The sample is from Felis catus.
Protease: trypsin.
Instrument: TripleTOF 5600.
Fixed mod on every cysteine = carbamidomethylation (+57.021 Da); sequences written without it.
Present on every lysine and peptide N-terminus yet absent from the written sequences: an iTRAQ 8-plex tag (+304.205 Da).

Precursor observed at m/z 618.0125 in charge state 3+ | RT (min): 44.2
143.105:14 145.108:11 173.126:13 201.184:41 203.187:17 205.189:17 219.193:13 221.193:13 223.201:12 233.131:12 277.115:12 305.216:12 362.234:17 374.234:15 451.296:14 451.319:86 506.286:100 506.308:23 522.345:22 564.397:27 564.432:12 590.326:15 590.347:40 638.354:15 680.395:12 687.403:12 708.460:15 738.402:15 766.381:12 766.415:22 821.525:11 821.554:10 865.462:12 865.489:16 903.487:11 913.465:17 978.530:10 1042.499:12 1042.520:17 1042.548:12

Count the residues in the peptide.
Residue count: 10.

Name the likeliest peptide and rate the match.
SNPYFEFVLK
Estimated confidence: 0.99

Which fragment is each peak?
  451.319 y1
  564.397 y2
  506.286 b2
  766.415 b4
  913.465 b5
  1042.520 b6

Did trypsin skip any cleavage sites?
No site was missed.

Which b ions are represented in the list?
b2, b4, b5 and b6.

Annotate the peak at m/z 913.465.
At m/z 913.465: b5, corresponding to the first 5 residues (SNPYF), charge 1+.

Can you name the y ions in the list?
y1 and y2.